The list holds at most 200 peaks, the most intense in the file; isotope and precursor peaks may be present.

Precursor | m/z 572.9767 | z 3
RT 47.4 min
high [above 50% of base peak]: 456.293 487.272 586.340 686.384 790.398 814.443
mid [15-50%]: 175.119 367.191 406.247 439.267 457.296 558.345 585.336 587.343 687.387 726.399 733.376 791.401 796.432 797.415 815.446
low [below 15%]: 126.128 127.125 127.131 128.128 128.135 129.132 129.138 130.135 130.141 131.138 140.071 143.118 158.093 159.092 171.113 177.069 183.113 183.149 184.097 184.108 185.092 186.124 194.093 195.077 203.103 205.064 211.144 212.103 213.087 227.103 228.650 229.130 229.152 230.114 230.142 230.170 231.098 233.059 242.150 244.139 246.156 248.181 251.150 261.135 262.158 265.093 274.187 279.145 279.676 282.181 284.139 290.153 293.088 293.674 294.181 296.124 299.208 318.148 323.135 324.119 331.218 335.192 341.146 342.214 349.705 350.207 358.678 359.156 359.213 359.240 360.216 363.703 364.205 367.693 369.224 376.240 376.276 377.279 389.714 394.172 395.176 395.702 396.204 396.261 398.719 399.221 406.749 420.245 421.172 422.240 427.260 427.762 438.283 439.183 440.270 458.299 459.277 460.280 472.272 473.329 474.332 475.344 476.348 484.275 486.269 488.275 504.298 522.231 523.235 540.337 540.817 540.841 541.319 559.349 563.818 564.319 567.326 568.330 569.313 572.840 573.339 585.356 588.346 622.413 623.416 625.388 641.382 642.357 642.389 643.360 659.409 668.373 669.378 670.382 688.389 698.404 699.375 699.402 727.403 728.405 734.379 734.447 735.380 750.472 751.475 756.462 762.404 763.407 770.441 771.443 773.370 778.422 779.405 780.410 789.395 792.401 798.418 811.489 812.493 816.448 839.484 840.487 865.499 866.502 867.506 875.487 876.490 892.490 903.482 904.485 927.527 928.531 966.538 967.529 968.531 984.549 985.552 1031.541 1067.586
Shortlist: {"[+229.1629]-EQVM[+15.9949]GLQTEPLAR": "secure"}
Mods: a TMT 6/10/11-plex tag on the N-terminus and oxidation on M4; Theoretical neutral mass: 1715.9079 Da; Mass error: +0.2 ppm; Explained intensity: 78%; Bonds covered: 12 of 12; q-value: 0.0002; Protein: Probable pseudouridine-5'-phosphatase (Gs1l, Q94529); Protein positions: 48-60; Protein's organism: Drosophila melanogaster; Residues whose order the peaks leave open: none
Fragment assignments: b(3) (586.340), y(4) (456.293), b(2) (487.272), b(5) (790.398), y(6) (686.384), y(7) (814.443), b(5)-64 (726.399), a(3) (558.345), b(4) (733.376), b(5) 13C (791.401), y(7)-17 (797.415), y(1) (175.119), y(7) 13C (815.446), b(3) 13C (587.343), y(5) (585.336), y(4)-17 (439.267), y(6) 13C (687.387), y(7)-18 (796.432), y(4) 13C (457.296), b(1) (359.213), y(9) (984.549), b(4)-64 (669.378), b(2) 13C (488.275), b(6) (903.482), b(5)-64 13C (727.403), internal GL-28 (143.118), cleaved tag (230.170), b(6)-64 (839.484), y(7)-17 13C (798.418), a(2) (459.277), internal M[+15.9949]G (205.064), a(6) (875.487), y(4)^2 (228.650), b(4) 13C (734.379), y(2) (246.156), y(9) 13C (985.552), internal PL-28 (183.149), y(7)-18^2 (398.719), reporter ion (127.131), internal PL (211.144), reporter ion (129.132), a(3) 13C (559.349), y(5)-18 (567.326), y(2)-17 (229.130), internal QT-18 (212.103), y(3) (359.240), reporter ion (131.138), internal PLA (282.181), reporter ion (130.141), reporter ion (129.138), reporter ion (128.128), reporter ion (130.135), b(6) 13C (904.485), a(5) (762.404), reporter ion (128.135), y(9)-17 (967.529), internal TE-18 (213.087), reporter ion (127.125), b(5) 13C2 (792.401), internal M[+15.9949]G-28 (177.069), b(4)-64 13C (670.382), y(4)-17 13C (440.270), y(8) (927.527), y(1)-17 (158.093), internal GL (171.113), reporter ion (126.128), y(7) 13C2 (816.448), a(1) (331.218), y(6)-18 (668.373), internal QTE-18 (341.146), b(6)-64 13C (840.487), a(6) 13C (876.490), internal QT (230.114), y(3)-17 (342.214), internal TE-28 (203.103), internal TE (231.098), y(7)-18^2 13C (399.221), b(3)-17 (569.313), y(9)-18 (966.538), internal M[+15.9949]GL (318.148), y(6) 13C2 (688.389), y(4)-18 (438.283), b(3) 13C2 (588.346), internal LQ (242.150), b(1) 13C (360.216), y(9)-17 13C (968.531), y(10)-64 (1067.586), b(7) (1031.541), b(4) 13C2 (735.380), b(5)-64 13C2 (728.405), y(8) 13C (928.531), y(4) 13C2 (458.299), a(5) 13C (763.407), internal EP (227.103), internal QTE (359.156), a(2) 13C (460.280), y(4)^2 13C (229.152), b(5)-17 (773.370)

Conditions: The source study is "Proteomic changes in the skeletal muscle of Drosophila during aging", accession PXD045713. The analysed material came from Drosophila melanogaster. Recorded for this sample: run type: fraction series; strain: w1118; material: thorax (skeletal muscle), male; mixed conditions: age 1 week and 8 weeks; fraction: 12. The peptides come from proteins digested with trypsin. Setup: Orbitrap Fusion, HCD.